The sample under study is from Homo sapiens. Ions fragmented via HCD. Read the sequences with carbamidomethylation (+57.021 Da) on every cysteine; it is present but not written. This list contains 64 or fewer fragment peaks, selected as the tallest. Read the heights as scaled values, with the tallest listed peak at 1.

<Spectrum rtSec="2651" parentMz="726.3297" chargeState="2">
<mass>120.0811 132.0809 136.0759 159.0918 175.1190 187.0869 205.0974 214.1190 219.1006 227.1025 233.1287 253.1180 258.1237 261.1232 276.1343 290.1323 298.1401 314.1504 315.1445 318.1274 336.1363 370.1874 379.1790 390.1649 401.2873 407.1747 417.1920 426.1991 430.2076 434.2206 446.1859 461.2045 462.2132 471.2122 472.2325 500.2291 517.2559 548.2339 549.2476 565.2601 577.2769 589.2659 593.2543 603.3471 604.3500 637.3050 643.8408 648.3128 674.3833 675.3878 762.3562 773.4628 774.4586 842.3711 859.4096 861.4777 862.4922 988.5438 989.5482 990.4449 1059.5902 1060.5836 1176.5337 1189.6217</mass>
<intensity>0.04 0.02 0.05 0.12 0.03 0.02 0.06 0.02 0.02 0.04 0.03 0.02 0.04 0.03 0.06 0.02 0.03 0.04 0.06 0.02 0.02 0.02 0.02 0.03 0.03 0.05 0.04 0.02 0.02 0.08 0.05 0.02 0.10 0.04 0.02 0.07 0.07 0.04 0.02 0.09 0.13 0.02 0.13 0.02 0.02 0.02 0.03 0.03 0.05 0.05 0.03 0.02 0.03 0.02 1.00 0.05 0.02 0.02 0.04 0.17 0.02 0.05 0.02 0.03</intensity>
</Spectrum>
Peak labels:
120.0811: imm F
159.0918: imm W
175.1190: y1
187.0869: b2-H2O
205.0974: b2
258.1237: b3-H2O
276.1343: b3
290.1323: internal-WM-CO
315.1445: internal-GAW
318.1274: internal-WM
430.2076: y8²⁺
434.2206: a4
446.1859: internal-GAWM
462.2132: b4
565.2601: a5
577.2769: y5
593.2543: b5
648.3128: y6
762.3562: y7
859.4096: y8
990.4449: y9
1176.5337: y10
Candidate: FGAWMPNAPSSMR
Match probability: 0.99
Also possible: none
Elemental formula: C64H94N18O17S2; Precursor error: -2.6 ppm; Explained intensity: 64%; Cleavages seen: 8 of 12; Protein match: Hydroperoxide isomerase ALOXE3 (ALOXE3, Q9BYJ1); Organism: Homo sapiens; Measured neutral mass: 1450.645 Da; Order taken from the database: F1-G2, P9-M12